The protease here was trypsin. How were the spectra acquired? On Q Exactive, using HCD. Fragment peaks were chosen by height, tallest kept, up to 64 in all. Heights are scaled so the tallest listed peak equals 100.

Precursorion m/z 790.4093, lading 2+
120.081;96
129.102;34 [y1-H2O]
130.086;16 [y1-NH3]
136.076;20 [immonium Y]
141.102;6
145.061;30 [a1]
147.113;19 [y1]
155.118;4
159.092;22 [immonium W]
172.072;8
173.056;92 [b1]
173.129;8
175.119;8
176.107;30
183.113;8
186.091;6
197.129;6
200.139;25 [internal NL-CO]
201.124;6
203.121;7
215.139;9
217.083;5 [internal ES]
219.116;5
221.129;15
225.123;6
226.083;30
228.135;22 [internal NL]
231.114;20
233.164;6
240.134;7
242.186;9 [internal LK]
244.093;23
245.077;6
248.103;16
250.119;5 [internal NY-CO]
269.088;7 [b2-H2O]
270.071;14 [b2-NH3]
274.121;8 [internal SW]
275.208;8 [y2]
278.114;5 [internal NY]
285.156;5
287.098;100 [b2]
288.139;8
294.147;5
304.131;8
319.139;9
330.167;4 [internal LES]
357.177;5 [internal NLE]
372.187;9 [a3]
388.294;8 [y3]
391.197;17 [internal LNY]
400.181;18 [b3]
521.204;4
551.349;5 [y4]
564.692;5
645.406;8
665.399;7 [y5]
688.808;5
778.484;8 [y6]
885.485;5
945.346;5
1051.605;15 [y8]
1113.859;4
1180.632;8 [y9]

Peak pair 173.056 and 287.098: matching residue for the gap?
gap=114.042; residue=asparagine (N); residue mass=114.043

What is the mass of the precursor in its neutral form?
That works out to 1578.804 Da: (m/z − 1.00728) × 2.

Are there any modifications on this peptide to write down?
Yes - carbamylation on the N-terminus.

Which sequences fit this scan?
[Carbamyl]-ENLESWLNYLKK
Confidence in the match: fairly high